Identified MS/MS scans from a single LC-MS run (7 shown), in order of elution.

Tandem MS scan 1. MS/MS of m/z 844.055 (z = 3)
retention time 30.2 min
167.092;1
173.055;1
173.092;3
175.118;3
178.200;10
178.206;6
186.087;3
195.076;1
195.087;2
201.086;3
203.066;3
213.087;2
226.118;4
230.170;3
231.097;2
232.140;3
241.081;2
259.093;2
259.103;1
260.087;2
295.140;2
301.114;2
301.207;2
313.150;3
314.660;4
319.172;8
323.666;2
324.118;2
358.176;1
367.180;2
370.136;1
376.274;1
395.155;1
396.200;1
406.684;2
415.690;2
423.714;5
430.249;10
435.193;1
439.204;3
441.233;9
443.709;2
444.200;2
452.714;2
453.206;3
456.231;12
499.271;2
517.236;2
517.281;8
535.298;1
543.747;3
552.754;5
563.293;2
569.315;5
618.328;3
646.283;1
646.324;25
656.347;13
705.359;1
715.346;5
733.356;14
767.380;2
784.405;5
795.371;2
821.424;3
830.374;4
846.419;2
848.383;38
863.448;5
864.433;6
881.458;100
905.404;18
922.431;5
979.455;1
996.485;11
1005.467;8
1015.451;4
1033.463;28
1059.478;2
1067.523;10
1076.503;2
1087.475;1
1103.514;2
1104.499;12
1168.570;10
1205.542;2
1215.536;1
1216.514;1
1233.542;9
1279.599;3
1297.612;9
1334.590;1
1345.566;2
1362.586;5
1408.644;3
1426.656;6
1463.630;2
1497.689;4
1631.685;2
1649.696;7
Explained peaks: 175.12 = y(1); 232.14 = y(2); 319.17 = y(3); 456.23 = y(4); 569.32 = y(5); 656.35 = y(6); 784.41 = y(7); 881.46 = y(8); 441.23 = y(8)++; 996.49 = y(9); 1067.52 = y(10); 1168.57 = y(11); 1297.61 = y(12); 1426.66 = y(13); 1497.69 = y(14); 301.21 = b(1); 430.25 = b(2); 517.28 = b(3); 646.32 = b(4); 733.36 = b(5); 848.38 = b(6); 905.40 = b(7); 1033.46 = b(8); 1104.50 = b(9); 1233.54 = b(10); 1362.59 = b(11); 1463.63 = b(12); 1649.70 = b(14); 439.20 = y(4)-NH3; 767.38 = y(7)-NH3; 863.45 = y(8)-H2O; 864.43 = y(8)-NH3; 979.46 = y(9)-NH3; 1279.60 = y(12)-H2O; 1408.64 = y(13)-H2O; 499.27 = b(3)-H2O; 715.35 = b(5)-H2O; 830.37 = b(6)-H2O; 1015.45 = b(8)-H2O; 1087.48 = b(9)-NH3; 1215.54 = b(10)-H2O; 1216.51 = b(10)-NH3; 1345.57 = b(11)-NH3; 1631.69 = b(14)-H2O; 618.33 = a(4); 705.36 = a(5); 1005.47 = a(8); 1076.50 = a(9); 1205.54 = a(10); 1334.59 = a(11); 173.06 = internal DG; 173.09 = internal TA; 186.09 = internal GQ; 201.09 = internal AE; 203.07 = internal SD; 213.09 = internal DP; 226.12 = internal PQ; 231.10 = internal ET; 241.08 = internal EE-H2O; 259.09 = internal EE; 260.09 = internal SDG; 295.14 = internal PQS-H2O; 301.11 = internal DGQ; 313.15 = internal PQS; 563.29 = internal PQSLH; 230.17 = intact tag
Best hit: [+229.1629]-AESESDGQAEETADPQSLHSGR
Assignment confidence: confident, 99%
Mods: a TMT 6/10/11-plex tag on the N-terminus | Theoretical neutral mass: 2529.1418 Da

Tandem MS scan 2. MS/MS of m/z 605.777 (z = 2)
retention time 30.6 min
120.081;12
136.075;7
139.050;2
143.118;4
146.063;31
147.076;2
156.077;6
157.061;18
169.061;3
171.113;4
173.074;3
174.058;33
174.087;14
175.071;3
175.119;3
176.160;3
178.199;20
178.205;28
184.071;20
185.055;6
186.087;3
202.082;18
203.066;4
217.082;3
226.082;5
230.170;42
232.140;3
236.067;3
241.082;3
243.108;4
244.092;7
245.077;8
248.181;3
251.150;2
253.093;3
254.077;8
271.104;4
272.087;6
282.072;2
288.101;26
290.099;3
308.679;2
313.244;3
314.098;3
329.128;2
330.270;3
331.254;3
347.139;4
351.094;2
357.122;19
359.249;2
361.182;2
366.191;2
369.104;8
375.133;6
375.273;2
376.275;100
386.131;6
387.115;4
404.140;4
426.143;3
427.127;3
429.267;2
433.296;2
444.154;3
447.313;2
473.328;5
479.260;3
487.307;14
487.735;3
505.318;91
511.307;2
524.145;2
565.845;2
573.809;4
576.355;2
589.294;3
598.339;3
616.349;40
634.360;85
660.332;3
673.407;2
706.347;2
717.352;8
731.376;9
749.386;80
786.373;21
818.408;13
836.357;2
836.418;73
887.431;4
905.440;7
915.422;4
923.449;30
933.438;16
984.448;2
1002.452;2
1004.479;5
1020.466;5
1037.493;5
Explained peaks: 376.28 = y(1); 505.32 = y(2); 634.36 = y(3); 749.39 = y(4); 836.42 = y(5); 923.45 = y(6); 1037.49 = y(7); 174.06 = b(1); 288.10 = b(2); 375.13 = b(3); 359.25 = y(1)-NH3; 487.31 = y(2)-H2O; 616.35 = y(3)-H2O; 731.38 = y(4)-H2O; 366.19 = y(4)-H2O++; 818.41 = y(5)-H2O; 905.44 = y(6)-H2O; 1020.47 = y(7)-NH3; 357.12 = b(3)-H2O; 444.15 = b(4)-H2O; 146.06 = a(1); 347.14 = a(3); 147.08 = internal SS-CO; 157.06 = internal SS-H2O; 174.09 = internal NS-CO; 175.07 = internal SS; 184.07 = internal NS-H2O; 185.06 = internal SD-H2O; 202.08 = internal NS; 203.07 = internal SD; 217.08 = internal DE-CO; 245.08 = internal DE; 272.09 = internal SSD-H2O; 290.10 = internal SSD; 404.14 = internal NSSD; 230.17 = intact tag
Best hit: [+42.0106]-MNSSDEEK[+229.1629]
Assignment confidence: confident, 99%
Mods: acetylation on the N-terminus and a TMT 6/10/11-plex tag on K8 | Theoretical neutral mass: 1209.5386 Da

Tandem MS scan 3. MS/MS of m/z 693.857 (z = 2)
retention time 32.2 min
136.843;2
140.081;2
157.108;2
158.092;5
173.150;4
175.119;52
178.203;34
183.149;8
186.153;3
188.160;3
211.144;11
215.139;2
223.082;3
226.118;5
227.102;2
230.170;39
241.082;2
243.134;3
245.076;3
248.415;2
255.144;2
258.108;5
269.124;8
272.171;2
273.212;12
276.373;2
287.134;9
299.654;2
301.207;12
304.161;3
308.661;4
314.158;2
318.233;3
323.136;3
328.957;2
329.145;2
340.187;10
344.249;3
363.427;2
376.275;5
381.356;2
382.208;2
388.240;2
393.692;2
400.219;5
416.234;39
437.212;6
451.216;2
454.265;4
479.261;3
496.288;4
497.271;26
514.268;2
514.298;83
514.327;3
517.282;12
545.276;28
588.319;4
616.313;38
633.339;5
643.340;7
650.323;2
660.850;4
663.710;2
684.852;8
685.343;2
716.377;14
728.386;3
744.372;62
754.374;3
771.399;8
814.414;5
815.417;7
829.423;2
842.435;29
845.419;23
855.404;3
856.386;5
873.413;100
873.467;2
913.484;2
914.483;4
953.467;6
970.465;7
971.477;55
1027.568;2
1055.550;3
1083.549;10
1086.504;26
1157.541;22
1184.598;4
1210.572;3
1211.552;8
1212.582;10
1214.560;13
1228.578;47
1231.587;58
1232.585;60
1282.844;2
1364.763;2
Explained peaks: 175.12 = y(1); 304.16 = y(2); 514.30 = y(4); 643.34 = y(5); 771.40 = y(6); 842.44 = y(7); 971.48 = y(8); 1086.50 = y(9); 301.21 = b(1); 416.23 = b(2); 545.28 = b(3); 616.31 = b(4); 744.37 = b(5); 873.41 = b(6); 970.47 = b(7); 1083.55 = b(8); 1212.58 = b(9); 157.11 = y(1)-H2O; 158.09 = y(1)-NH3; 287.13 = y(2)-NH3; 400.22 = y(3)-NH3; 496.29 = y(4)-H2O; 497.27 = y(4)-NH3; 754.37 = y(6)-NH3; 953.47 = y(8)-H2O; 855.40 = b(6)-H2O; 856.39 = b(6)-NH3; 273.21 = a(1); 388.24 = a(2); 517.28 = a(3); 588.32 = a(4); 716.38 = a(5); 845.42 = a(6); 1055.55 = a(8); 1184.60 = a(9); 684.85 = prec-H2O++; 685.34 = prec-NH3++; 183.15 = internal PL-CO; 211.14 = internal PL; 215.14 = internal LE-CO; 227.10 = internal EP; 243.13 = internal LE; 245.08 = internal DE; 258.11 = internal QE; 329.15 = internal EAQ; 340.19 = internal EPL; 230.17 = intact tag
Best hit: [+229.1629]-ADEAQEPLER
Assignment confidence: confident, 99%
Mods: a TMT 6/10/11-plex tag on the N-terminus | Theoretical neutral mass: 1385.6990 Da

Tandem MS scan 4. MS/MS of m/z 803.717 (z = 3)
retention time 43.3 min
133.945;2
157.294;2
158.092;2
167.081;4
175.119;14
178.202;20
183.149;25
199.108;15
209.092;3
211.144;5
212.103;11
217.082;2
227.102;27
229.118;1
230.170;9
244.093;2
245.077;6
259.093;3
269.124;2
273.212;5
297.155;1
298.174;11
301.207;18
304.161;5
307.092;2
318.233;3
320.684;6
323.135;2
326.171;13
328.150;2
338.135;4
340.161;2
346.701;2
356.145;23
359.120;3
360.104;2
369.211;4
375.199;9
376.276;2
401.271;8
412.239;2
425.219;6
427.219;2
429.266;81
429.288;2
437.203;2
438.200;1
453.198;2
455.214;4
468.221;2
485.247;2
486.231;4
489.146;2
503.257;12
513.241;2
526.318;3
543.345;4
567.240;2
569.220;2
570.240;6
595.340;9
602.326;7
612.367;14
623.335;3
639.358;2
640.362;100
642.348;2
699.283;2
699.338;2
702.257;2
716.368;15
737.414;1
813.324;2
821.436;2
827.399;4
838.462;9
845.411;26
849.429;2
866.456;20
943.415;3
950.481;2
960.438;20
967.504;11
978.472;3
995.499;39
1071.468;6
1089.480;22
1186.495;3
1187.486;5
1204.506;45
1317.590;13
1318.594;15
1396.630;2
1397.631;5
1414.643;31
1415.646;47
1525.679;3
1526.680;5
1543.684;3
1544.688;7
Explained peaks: 175.12 = y(1); 304.16 = y(2); 375.20 = y(3); 503.26 = y(4); 602.33 = y(5); 716.37 = y(6); 845.41 = y(7); 960.44 = y(8); 1089.48 = y(9); 1204.51 = y(10); 1317.59 = y(11); 1414.64 = y(12); 1543.68 = y(13); 301.21 = b(1); 429.27 = b(2); 526.32 = b(3); 640.36 = b(4); 737.41 = b(5); 866.46 = b(6); 995.50 = b(7); 158.09 = y(1)-NH3; 485.25 = y(4)-H2O; 486.23 = y(4)-NH3; 699.34 = y(6)-NH3; 827.40 = y(7)-H2O; 943.42 = y(8)-NH3; 1071.47 = y(9)-H2O; 1186.50 = y(10)-H2O; 1187.49 = y(10)-NH3; 1396.63 = y(12)-H2O; 1525.68 = y(13)-H2O; 412.24 = b(2)-NH3; 623.34 = b(4)-NH3; 849.43 = b(6)-NH3; 978.47 = b(7)-NH3; 273.21 = a(1); 401.27 = a(2); 612.37 = a(4); 838.46 = a(6); 967.50 = a(7); 183.15 = internal PI-CO; 199.11 = internal PE-CO; 209.09 = internal PE-H2O; 211.14 = internal PI; 212.10 = internal PN; 217.08 = internal DE-CO; 227.10 = internal PE; 229.12 = internal ID; 244.09 = internal EN; 245.08 = internal DE; 259.09 = internal EE; 326.17 = internal PID; 338.14 = internal PEE-H2O; 340.16 = internal QPN; 356.15 = internal PEE; 359.12 = internal DEN; 360.10 = internal DED; 438.20 = internal PNPE; 453.20 = internal PEEP; 455.21 = internal EPID; 489.15 = internal DEDE; 567.24 = internal PNPEE; 570.24 = internal PIDED; 699.28 = internal PIDEDE; 230.17 = intact tag; 1318.59 = y(11) isotope; 1415.65 = y(12) isotope; 1526.68 = y(13)-H2O isotope
Best hit: [+229.1629]-AQPNPEEPIDEDENVQAER
Assignment confidence: confident, 99%
Mods: a TMT 6/10/11-plex tag on the N-terminus | Theoretical neutral mass: 2408.1295 Da

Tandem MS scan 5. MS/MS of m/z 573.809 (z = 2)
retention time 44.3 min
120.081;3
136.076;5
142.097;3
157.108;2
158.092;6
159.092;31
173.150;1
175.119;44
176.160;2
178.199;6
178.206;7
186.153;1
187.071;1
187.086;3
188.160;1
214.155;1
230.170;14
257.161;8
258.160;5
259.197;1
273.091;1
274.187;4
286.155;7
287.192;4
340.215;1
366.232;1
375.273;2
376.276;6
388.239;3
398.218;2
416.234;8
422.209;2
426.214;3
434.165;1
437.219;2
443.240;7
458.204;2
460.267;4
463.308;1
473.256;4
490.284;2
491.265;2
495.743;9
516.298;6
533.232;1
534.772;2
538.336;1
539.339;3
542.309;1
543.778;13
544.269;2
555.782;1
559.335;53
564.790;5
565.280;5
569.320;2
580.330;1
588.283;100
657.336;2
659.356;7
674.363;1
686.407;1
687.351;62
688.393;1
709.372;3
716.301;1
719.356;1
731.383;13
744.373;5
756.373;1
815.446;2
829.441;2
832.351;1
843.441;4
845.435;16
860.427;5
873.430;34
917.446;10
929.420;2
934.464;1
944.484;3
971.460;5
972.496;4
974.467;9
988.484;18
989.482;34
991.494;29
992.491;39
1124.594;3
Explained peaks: 175.12 = y(1); 274.19 = y(2); 460.27 = y(3); 559.34 = y(4); 674.36 = y(5); 731.38 = y(6); 860.43 = y(7); 287.19 = b(1); 416.23 = b(2); 473.26 = b(3); 588.28 = b(4); 687.35 = b(5); 873.43 = b(6); 972.50 = b(7); 157.11 = y(1)-H2O; 158.09 = y(1)-NH3; 257.16 = y(2)-NH3; 443.24 = y(3)-NH3; 542.31 = y(4)-NH3; 657.34 = y(5)-NH3; 259.20 = a(1); 388.24 = a(2); 659.36 = a(5); 845.44 = a(6); 187.07 = internal EG; 258.16 = internal VW-CO; 286.16 = internal VW; 458.20 = internal GDVW; 159.09 = imm(W); 230.17 = intact tag
Best hit: [+229.1629]-GEGDVWVR
Assignment confidence: confident, 99%
Mods: a TMT 6/10/11-plex tag on the N-terminus | Theoretical neutral mass: 1145.6032 Da

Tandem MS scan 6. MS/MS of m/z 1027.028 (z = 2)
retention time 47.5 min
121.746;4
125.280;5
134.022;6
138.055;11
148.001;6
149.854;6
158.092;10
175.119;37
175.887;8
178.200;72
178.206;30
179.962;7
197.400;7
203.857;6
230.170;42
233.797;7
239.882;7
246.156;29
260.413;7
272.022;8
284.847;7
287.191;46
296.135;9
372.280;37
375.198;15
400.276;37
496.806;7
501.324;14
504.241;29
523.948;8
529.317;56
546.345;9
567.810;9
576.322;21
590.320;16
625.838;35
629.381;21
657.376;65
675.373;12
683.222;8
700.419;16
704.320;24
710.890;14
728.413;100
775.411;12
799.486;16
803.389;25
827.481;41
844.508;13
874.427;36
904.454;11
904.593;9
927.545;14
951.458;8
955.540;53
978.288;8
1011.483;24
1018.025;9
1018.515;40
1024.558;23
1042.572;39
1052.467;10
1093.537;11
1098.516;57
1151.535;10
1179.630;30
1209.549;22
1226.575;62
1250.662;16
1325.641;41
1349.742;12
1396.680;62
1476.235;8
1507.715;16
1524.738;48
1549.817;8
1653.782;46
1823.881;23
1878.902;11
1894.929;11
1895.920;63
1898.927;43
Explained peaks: 175.12 = y(1); 246.16 = y(2); 375.20 = y(3); 504.24 = y(4); 704.32 = y(6); 803.39 = y(7); 874.43 = y(8); 1011.48 = y(9); 1098.52 = y(10); 1226.58 = y(11); 1325.64 = y(12); 1396.68 = y(13); 1524.74 = y(14); 1653.78 = y(15); 287.19 = b(1); 400.28 = b(2); 529.32 = b(3); 657.38 = b(4); 728.41 = b(5); 827.48 = b(6); 955.54 = b(7); 1042.57 = b(8); 1179.63 = b(9); 590.32 = b(9)++; 1250.66 = b(10); 625.84 = b(10)++; 1349.74 = b(11); 675.37 = b(11)++; 710.89 = b(12)++; 1549.82 = b(13); 775.41 = b(13)++; 904.45 = b(15)++; 158.09 = y(1)-NH3; 1209.55 = y(11)-NH3; 1507.72 = y(14)-NH3; 1024.56 = b(8)-H2O; 372.28 = a(2); 501.32 = a(3); 629.38 = a(4); 700.42 = a(5); 799.49 = a(6); 927.55 = a(7); 1018.03 = prec-H2O++; 1018.52 = prec-NH3++; 296.14 = internal SHA; 230.17 = intact tag
Best hit: [+229.1629]-GIEQAVQSHAVAEEEAR
Assignment confidence: confident, 99%
Mods: a TMT 6/10/11-plex tag on the N-terminus | Theoretical neutral mass: 2052.0439 Da

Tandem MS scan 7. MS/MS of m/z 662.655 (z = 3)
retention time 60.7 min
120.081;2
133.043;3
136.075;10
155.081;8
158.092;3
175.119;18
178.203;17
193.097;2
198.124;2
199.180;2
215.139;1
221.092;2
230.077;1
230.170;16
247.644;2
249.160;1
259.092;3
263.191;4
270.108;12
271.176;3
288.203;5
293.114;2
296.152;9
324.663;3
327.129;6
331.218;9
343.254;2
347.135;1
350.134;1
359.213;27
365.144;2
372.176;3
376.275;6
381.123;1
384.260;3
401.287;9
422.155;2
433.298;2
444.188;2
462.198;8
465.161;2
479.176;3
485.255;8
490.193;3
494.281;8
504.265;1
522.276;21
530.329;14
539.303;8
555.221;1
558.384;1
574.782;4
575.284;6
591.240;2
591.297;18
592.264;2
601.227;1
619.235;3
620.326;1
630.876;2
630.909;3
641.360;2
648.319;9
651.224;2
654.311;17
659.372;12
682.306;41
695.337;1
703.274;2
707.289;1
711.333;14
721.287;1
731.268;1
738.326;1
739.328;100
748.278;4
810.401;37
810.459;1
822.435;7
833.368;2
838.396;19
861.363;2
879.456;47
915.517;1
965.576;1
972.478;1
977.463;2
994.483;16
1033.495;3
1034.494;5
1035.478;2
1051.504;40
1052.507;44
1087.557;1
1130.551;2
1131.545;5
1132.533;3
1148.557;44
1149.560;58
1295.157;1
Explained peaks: 175.12 = y(1); 288.20 = y(2); 401.29 = y(3); 530.33 = y(4); 659.37 = y(5); 822.44 = y(6); 879.46 = y(7); 994.48 = y(8); 1051.50 = y(9); 1148.56 = y(10); 574.78 = y(10)++; 359.21 = b(1); 522.28 = b(2); 682.31 = b(3); 739.33 = b(4); 838.40 = b(5); 158.09 = y(1)-NH3; 271.18 = y(2)-NH3; 384.26 = y(3)-NH3; 641.36 = y(5)-H2O; 977.46 = y(8)-NH3; 1033.50 = y(9)-H2O; 1130.55 = y(10)-H2O; 504.27 = b(2)-H2O; 331.22 = a(1); 494.28 = a(2); 654.31 = a(3); 711.33 = a(4); 810.40 = a(5); 155.08 = internal PG; 193.10 = internal GY-CO; 221.09 = internal GY; 230.08 = internal GDG; 259.09 = internal EE; 270.11 = internal PGD; 293.11 = internal YE; 327.13 = internal PGDG; 350.13 = internal GYE; 372.18 = internal EEL; 381.12 = internal YC[+57.0215]G; 422.16 = internal YEE; 465.16 = internal DGYE; 479.18 = internal GYEE; 490.19 = internal PGDGY; 619.24 = internal PGDGYE; 133.04 = imm(C(cam)); 136.08 = imm(Y); 230.17 = intact tag; 575.28 = y(10)++ isotope; 1052.51 = y(9) isotope; 1149.56 = y(10) isotope
Best hit: [+229.1629]-EYC[+57.0215]GVPGDGYEELIR
Assignment confidence: confident, 99%
Mods: a TMT 6/10/11-plex tag on the N-terminus and carbamidomethylation on C3 | Theoretical neutral mass: 1984.9403 Da

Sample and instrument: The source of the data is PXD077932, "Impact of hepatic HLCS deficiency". Taxonomy: Mus musculus. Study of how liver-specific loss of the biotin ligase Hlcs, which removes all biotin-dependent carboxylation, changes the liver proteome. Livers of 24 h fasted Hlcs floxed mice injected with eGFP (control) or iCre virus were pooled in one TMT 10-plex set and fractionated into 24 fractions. Sample details: run type: fraction series; material: liver; genotype: Hlcs floxed; time: 24 h fasted; tmt mix: eGFP-injected control and iCre-injected Hlcs liver knockout; fraction: 24. Digested with trypsin. The peptide ions were fragmented by HCD; the mass spectrometer was Orbitrap Fusion Lumos.